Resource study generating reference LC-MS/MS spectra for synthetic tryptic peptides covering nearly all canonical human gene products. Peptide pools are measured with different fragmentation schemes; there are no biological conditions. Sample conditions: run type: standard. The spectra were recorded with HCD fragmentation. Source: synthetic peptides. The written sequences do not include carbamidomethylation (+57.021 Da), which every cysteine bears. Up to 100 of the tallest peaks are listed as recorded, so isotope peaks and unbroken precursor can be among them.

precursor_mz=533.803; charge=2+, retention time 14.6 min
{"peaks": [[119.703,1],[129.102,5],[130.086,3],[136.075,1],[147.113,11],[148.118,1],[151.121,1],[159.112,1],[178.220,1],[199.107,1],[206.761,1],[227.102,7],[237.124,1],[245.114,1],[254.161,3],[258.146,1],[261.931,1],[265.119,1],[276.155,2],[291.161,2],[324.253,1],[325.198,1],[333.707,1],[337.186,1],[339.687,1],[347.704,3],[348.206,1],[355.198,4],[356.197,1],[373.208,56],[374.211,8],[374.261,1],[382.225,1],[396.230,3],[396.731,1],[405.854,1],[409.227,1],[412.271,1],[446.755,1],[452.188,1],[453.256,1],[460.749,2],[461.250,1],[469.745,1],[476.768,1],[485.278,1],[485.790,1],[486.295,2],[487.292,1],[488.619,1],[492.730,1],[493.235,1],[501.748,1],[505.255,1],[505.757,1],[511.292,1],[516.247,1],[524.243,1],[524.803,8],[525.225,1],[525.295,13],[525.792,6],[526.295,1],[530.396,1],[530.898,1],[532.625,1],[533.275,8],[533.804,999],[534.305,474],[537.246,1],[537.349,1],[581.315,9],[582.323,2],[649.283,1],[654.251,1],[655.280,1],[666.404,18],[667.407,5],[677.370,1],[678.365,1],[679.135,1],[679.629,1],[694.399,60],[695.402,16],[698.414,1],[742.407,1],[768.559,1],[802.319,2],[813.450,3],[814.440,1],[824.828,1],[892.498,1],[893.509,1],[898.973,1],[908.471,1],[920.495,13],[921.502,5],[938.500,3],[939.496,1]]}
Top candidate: PRAGAQIPEK
Probability: 0.99
Molecular formula: C46H79N15O14
Share of listed intensity explained: 97%
Bonds covered: 8 of 9
Observed mass: 1065.591 Da
Matched peaks: 129.102: y1-H2O+, 130.086: y1-NH3+, 147.113: y1+, 148.118: y1+ isotope, 199.107: int PE-CO, 227.102: int PE, 254.161: b2+, 258.146: y2-H2O+, 276.155: y2+, 291.161: b6++, 325.198: b3+, 347.704: b7++, 348.206: b7++ isotope, 355.198: y3-H2O+, 356.197: y3-H2O+ isotope, 373.208: y3+, 374.211: y3+ isotope, 396.230: b8++, 396.731: b8++ isotope, 453.256: b5+, 460.749: b9++, 461.250: b9++ isotope, 476.768: y9-NH3++, 485.278: y9++, 486.295: y4+, 524.803: precursor-H2O++, 525.295: precursor-NH3++, 525.792: precursor-NH3++ isotope, 526.295: precursor-NH3++ 2nd isotope, 533.804: precursor++, 534.305: precursor++ isotope, 581.315: b6+, 582.323: b6+ isotope, 666.404: a7+, 667.407: a7+ isotope, 677.370: b7-NH3+, 694.399: b7+, 695.402: b7+ isotope, 742.407: y7+, 813.450: y8+, 892.498: a9+, 893.509: a9+ isotope, 920.495: b9+, 921.502: b9+ isotope